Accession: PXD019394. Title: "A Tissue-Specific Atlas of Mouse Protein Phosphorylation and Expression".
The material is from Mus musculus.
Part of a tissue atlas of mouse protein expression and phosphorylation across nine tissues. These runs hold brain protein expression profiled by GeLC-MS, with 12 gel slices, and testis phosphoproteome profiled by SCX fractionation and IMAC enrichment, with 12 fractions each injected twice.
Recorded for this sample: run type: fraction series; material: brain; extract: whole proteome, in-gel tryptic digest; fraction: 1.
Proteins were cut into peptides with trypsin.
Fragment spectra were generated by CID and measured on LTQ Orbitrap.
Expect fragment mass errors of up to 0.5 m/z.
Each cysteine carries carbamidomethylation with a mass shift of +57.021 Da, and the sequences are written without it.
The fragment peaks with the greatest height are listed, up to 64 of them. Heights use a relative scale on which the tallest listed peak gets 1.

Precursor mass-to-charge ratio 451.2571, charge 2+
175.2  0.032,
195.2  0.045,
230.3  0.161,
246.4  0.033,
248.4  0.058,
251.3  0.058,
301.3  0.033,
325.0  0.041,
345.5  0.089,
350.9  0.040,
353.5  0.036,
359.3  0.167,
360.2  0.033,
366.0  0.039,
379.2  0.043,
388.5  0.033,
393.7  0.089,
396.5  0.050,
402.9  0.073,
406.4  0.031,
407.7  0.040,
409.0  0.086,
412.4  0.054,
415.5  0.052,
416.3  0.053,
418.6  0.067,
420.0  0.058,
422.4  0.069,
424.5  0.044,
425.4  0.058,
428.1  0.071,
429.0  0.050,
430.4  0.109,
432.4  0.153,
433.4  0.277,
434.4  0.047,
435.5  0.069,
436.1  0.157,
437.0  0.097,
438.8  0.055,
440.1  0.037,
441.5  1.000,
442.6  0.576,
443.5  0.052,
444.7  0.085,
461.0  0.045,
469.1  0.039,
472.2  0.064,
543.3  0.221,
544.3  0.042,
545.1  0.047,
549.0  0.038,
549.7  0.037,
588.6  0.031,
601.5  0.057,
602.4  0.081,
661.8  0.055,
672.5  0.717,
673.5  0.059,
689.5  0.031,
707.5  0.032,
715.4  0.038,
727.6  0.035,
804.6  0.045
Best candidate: TQEAILAR
Match confidence: good
Monoisotopic mass: 900.5029 Da
Error: -3.6 ppm
Share of listed intensity explained: 24%
Observed mass: 900.500 Da
Assigned peaks: {"175.2": "y1", "230.3": "b2", "246.4": "y2", "359.3": "y3 or b3", "430.4": "b4", "543.3": "b5 or y5", "672.5": "y6", "673.5": "y6 M+1", "727.6": "b7"}